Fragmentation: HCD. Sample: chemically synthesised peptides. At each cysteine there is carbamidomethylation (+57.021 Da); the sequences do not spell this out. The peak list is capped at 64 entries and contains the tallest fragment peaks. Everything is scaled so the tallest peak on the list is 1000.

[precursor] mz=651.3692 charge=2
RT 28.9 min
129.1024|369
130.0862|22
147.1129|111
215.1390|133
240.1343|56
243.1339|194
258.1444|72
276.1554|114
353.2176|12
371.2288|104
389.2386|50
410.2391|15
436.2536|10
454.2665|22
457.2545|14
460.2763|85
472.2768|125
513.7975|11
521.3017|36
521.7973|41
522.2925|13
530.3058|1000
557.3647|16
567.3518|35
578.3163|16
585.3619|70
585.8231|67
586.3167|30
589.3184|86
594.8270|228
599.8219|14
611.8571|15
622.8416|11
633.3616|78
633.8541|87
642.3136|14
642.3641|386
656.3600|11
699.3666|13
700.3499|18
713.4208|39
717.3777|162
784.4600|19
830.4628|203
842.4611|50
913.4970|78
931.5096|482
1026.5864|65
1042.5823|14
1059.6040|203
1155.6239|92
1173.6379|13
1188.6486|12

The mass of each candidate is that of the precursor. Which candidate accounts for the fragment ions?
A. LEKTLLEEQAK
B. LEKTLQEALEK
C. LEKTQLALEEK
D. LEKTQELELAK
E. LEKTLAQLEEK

The answer is LEKTLQEALEK, option B.

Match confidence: 99%
Peaks accounted for: 129.1024 is y1-H2O, 130.0862 is y1-NH3, 147.1129 is y1, 215.1390 is a2, 243.1339 is b2, 258.1444 is y2-H2O, 276.1554 is y2, 353.2176 is b3-H2O, 371.2288 is b3, 389.2386 is y3, 454.2665 is b4-H2O, 457.2545 is b8++, 460.2763 is y4, 472.2768 is b4, 513.7975 is b9++, 521.3017 is y9-H2O++, 521.7973 is y9-NH3++, 530.3058 is y9++, 557.3647 is a5, 567.3518 is b5-H2O, 578.3163 is b10++, 585.3619 is b5, 585.8231 is y10-H2O++, 586.3167 is y10-NH3++, 589.3184 is y5, 594.8270 is y10++, 642.3641 is precursor-H2O++, 699.3666 is y6-H2O, 700.3499 is y6-NH3, 713.4208 is b6, 717.3777 is y6, 830.4628 is y7, 842.4611 is b7, 913.4970 is b8, 931.5096 is y8, 1026.5864 is b9, 1042.5823 is y9-NH3, 1059.6040 is y9, 1155.6239 is b10, 1188.6486 is y10